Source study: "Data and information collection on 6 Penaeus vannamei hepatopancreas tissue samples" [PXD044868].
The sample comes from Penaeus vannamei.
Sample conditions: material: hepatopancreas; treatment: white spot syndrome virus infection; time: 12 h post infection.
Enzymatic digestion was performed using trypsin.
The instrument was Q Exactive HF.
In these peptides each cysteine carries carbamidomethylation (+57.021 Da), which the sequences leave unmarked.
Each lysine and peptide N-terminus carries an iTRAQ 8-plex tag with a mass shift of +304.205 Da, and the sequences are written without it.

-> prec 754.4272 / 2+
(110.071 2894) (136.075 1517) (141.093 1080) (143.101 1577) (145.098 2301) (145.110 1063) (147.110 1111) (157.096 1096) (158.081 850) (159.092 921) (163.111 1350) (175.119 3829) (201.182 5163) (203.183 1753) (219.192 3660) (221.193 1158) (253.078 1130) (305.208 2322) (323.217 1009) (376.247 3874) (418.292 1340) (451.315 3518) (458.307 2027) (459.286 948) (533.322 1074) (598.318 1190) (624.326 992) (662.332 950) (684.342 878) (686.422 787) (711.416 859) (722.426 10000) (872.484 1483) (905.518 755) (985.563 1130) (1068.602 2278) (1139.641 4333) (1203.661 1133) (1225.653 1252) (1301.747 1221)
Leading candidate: AM(ox)LGEVEGLLR
Confidence in the match: firm
Alternative assignments: nothing close
Mods: oxidation on M2; Chemical formula: C58[13C]7H114N17[15N]O20S; Precursor error: +1.0 ppm; Share of listed intensity explained: 34%; Precursor neutral mass: 1506.840 Da
What each peak is:
  175.119 y1
  376.247 b1
  458.307 y4
  459.286 b2-CH4SO
  686.422 y6
  722.426 p-CH4SO++
  872.484 y8
  985.563 y9
  1068.602 y10-CH4SO